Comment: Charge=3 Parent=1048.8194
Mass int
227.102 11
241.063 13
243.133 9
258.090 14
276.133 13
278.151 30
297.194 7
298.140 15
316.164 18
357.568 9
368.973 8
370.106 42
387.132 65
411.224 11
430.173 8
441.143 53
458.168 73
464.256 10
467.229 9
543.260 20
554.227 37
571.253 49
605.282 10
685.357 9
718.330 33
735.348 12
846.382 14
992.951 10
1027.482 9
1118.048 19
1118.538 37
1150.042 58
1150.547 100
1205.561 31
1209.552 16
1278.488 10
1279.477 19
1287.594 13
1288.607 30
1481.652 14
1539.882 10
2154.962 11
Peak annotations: y2 278.151 | y4 464.256 | y10 1209.552 | y10(2+) 605.282 | y21(2+) 1150.042 | y23(2+) 1287.594 | b2 258.090 | b3 387.132 | b4 458.168 | b5 571.253 | b6 718.330 | b7 846.382 | y22-NH3(2+) 1205.561 | a4 430.173 | a5 543.260 | precursor-CH4SO(3+) 1027.482 | int PE 227.102 | int FQ 276.133 | int PEA 298.140 | int PAF 316.164 | int PEAL 411.224 | y21(2+) 13C 1150.547
Best candidate: C[Carbamidomethyl]PEALFQPAFLGM[Oxidation]ESAGIHETTYNSVMK
Confidence: 90%
Modified residues: carbamidomethylation on C1 and oxidation on M13 | Molecular formula: C138H210N34O44S3 | Intensity explained: 63% | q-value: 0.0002 | Order not shown by the fragments: C1-P2, P8-I18, H19-N24, S25-V26, M27-K28

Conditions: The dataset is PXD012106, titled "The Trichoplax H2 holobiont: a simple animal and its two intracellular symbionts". The sample material stems from Trichoplax sp. H2. Sample details: material: whole animals. Peptides were produced with trypsin as the protease. How were the spectra acquired? On Q Exactive, using HCD.